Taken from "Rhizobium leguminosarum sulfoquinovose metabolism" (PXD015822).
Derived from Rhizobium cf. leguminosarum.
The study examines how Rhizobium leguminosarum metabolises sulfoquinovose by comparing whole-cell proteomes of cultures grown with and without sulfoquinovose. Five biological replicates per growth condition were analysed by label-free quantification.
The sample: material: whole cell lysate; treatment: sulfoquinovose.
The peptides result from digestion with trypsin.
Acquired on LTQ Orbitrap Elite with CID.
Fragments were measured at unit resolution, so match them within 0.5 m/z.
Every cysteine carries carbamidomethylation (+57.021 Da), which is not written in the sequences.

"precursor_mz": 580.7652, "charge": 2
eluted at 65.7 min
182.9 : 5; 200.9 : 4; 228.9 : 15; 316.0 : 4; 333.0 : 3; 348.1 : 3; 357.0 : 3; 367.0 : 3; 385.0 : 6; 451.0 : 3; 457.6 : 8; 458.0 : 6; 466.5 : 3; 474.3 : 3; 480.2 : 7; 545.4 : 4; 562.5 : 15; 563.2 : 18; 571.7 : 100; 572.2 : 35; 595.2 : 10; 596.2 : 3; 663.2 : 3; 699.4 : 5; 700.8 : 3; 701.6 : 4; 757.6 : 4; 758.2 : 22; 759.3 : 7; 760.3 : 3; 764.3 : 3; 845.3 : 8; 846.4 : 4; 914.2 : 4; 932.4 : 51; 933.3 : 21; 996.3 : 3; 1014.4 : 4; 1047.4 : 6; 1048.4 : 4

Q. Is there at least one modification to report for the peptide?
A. No, nothing to report.

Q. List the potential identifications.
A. LDSSYDFWK
Confidence in the match: almost certain

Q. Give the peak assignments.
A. y2 333.0; y3 480.2; y4 595.2; y5 758.2; y6 845.3; y7 932.4; y8 1047.4; b2 228.9; b8 1014.4; y7-18 914.2; y7-18^2 457.6; b4-18 385.0; b6-18 663.2; b8-18 996.3; precursor-18^2 571.7; y4 M+1 596.2; y5 M+1 759.3; y6 M+1 846.4; y7 M+1 933.3; y8 M+1 1048.4

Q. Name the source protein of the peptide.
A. L, D-transpeptidase catalytic domain family protein (DLJ82_2609, A0A2Z4YFU3, Rhizobium leguminosarum), residues 223 to 231 (shared; other genes: 16).

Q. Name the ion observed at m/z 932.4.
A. The annotation at m/z 932.4 is y7, which stands for the last 7 residues (SSYDFWK), charge 1+.

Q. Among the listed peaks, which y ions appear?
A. y2, y3, y4, y5, y6, y7 and y8.